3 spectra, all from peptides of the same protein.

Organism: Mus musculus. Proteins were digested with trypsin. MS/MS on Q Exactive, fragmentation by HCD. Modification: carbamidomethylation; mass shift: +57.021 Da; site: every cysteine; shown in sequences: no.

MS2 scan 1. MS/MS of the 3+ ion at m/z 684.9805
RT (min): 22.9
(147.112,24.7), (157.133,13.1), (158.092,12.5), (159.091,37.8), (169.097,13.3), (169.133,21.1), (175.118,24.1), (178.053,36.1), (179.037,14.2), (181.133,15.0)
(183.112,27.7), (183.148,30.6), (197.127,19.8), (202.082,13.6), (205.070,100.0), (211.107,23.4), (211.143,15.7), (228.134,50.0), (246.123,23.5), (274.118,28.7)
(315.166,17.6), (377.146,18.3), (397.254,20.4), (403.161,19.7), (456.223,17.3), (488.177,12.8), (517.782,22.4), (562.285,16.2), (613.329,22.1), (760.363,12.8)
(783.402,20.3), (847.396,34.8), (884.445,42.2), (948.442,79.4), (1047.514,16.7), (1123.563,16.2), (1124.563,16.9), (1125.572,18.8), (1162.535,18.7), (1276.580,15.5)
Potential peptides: {"INSWEFNDVTSM[Oxidation]SEHLK": "99%"}
Fragment ions:
147.112 y1
159.091 imm(W)
211.107 b2-NH3
228.134 b2
315.166 b3
377.146 int. FND
397.254 y3
403.161 int. SWE
613.329 y5
760.363 y6
783.402 y7-CH4SO
847.396 y7
884.445 y8-CH4SO
948.442 y8
1047.514 y9
1162.535 y10
1276.580 y11

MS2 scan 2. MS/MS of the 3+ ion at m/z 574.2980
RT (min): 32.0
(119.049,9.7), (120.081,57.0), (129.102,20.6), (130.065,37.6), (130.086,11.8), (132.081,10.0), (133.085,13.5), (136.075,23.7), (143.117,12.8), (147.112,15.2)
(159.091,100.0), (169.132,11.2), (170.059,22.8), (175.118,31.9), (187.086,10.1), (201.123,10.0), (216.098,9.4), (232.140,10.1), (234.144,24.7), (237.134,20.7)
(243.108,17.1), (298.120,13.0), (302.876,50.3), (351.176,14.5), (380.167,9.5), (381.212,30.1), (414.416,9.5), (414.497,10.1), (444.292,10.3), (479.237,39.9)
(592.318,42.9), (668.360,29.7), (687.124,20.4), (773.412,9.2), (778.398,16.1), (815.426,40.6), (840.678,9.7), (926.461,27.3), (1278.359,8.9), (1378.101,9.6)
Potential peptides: {"VHNQIWQFSSLFSK": "99%"}
Fragment ions:
120.081 imm(F)
129.102 y1-H2O
130.086 y1-NH3
147.112 y1
159.091 imm(W)
201.123 int. SL
234.144 y2
237.134 b2
243.108 int. NQ
351.176 b3
380.167 int. HNQ
381.212 y3
479.237 b4
592.318 b5
668.360 y6
778.398 b6
815.426 y7
926.461 y8-NH3

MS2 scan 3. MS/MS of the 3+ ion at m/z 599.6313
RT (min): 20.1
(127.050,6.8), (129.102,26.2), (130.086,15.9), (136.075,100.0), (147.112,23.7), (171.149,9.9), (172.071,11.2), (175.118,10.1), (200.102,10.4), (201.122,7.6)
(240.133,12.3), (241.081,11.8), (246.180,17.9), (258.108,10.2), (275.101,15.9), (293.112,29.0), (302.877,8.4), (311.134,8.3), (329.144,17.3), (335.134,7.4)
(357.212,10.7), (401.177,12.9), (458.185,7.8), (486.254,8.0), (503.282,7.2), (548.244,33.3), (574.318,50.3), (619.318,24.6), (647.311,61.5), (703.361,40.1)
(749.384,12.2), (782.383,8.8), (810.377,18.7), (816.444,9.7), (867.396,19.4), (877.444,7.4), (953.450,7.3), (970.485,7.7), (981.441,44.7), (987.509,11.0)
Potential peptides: {"ERDFVYGNLEAQEVK": "99%"}
Fragment ions:
129.102 y1-H2O
130.086 y1-NH3
136.075 imm(Y)
147.112 y1
172.071 int. GN
200.102 int. AQ
246.180 y2
258.108 int. QE
311.134 int. EAQ-H2O
329.144 int. EAQ
335.134 int. YGN
357.212 y3-H2O
401.177 b3
458.185 int. EAQE
486.254 y4-NH3
503.282 y4
548.244 b4
574.318 y5
619.318 a5
647.311 b5
703.361 y6
782.383 a6
810.377 b6
816.444 y7
867.396 b7
953.450 a8
970.485 y9-NH3
981.441 b8
987.509 y9

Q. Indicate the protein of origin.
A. F-box only protein 40 (Fbxo40, P62932).

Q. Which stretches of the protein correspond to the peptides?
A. ERDFVYGNLEAQEVK (332-346), VHNQIWQFSSLFSK (637-650), INSWEFNDVTSMSEHLK (651-667).

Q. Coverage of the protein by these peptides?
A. In residues: 46 of 710, or 6%.